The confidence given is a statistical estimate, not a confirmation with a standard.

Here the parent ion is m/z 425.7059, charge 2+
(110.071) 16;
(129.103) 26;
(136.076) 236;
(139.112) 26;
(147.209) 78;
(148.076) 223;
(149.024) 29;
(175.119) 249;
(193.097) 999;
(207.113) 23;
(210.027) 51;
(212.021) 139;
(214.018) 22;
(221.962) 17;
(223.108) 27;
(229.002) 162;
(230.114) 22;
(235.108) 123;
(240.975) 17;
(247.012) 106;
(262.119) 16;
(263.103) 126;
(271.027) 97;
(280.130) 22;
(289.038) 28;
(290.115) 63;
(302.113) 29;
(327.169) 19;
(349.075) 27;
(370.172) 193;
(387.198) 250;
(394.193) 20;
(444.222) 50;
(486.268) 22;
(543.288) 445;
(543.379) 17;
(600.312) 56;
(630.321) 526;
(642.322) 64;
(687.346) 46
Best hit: (cam)-YSGVPDR (confidence 75%)
Matched peaks: 193.097 -> a1+, 630.321 -> y6+, 543.288 -> y5+, 387.198 -> y3+, 175.119 -> y1+, 136.076 -> imm Y, 370.172 -> y3-NH3+, 290.115 -> b2-H2O+, 280.130 -> a2+, 486.268 -> y4+

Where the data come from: Proteolysis: trypsin. Acquired on Orbitrap Fusion Lumos with HCD.